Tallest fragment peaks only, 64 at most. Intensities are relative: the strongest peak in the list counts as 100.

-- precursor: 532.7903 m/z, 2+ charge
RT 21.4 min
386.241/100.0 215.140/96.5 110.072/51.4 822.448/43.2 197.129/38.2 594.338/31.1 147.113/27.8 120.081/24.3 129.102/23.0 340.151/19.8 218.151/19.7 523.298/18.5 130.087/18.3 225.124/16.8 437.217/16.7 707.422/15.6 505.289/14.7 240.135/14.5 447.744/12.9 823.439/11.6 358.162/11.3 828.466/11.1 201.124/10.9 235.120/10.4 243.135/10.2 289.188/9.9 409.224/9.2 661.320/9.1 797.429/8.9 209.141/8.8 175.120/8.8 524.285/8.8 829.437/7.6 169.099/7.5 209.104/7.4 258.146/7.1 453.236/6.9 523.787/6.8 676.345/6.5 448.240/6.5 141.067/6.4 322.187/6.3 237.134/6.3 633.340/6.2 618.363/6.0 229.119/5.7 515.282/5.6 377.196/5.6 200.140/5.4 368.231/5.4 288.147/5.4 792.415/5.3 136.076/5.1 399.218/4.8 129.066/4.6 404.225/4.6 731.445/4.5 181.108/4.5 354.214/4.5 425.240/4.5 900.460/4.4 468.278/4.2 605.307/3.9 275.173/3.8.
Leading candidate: ELDIAHPAAK
Estimated probability: 65%
Other contenders: ELDLAHPAAK, probability 30%
Mass alone cannot separate the I and L versions.
Neutral mass: 1063.566 Da
Ions assigned, assuming the first:
386.241/100.0(y4) 215.140/96.5(a2) 110.072/51.4(immonium H) 822.448/43.2(y8) 197.129/38.2(?) 594.338/31.1(y6) 147.113/27.8(y1) 120.081/24.3(?) 129.102/23.0(y1-18) 340.151/19.8(b3-18) 218.151/19.7(y2) 523.298/18.5(y5) 130.087/18.3(y1-17) 225.124/16.8(b2-18) 437.217/16.7(int. DIAH) 707.422/15.6(y7) 505.289/14.7(?) 240.135/14.5(int. PAA) 447.744/12.9(?) 823.439/11.6(?) 358.162/11.3(b3) 828.466/11.1(?) 201.124/10.9(y2-17) 235.120/10.4(int. HP) 243.135/10.2(b2) 289.188/9.9(y3) 409.224/9.2(?) 661.320/9.1(?) 797.429/8.9(?) 209.141/8.8(?) 175.120/8.8(?) 524.285/8.8(precursor-18(2+) isotope) 829.437/7.6(?) 169.099/7.5(int. PA) 209.104/7.4(int. AH) 258.146/7.1(?) 453.236/6.9(b4-18) 523.787/6.8(precursor-18(2+)) 676.345/6.5(?) 448.240/6.5(?) 141.067/6.4(?) 322.187/6.3(int. IAH) 237.134/6.3(?) 633.340/6.2(?) 618.363/6.0(?) 229.119/5.7(int. LD) 515.282/5.6(?) 377.196/5.6(int. AHPA) 200.140/5.4(y2-18) 368.231/5.4(y4-18) 288.147/5.4(?) 792.415/5.3(?) 136.076/5.1(?) 399.218/4.8(?) 129.066/4.6(?) 404.225/4.6(?) 731.445/4.5(?) 181.108/4.5(int. AH-28) 354.214/4.5(y7(2+)) 425.240/4.5(?) 900.460/4.4(b9-18) 468.278/4.2(?) 605.307/3.9(?) 275.173/3.8(?).

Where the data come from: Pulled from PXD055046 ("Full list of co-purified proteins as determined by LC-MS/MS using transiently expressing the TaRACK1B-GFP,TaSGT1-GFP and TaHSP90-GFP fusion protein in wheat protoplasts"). Sample organism: Triticum aestivum. Sample details: material: protoplasts; genotype: transient expression of TaSGT1-GFP; treatment: bait TaSGT1-GFP; time: 16 h after transfection; extract: immunoprecipitation eluate. Peptides were produced with trypsin as the protease. Fragmentation type: HCD.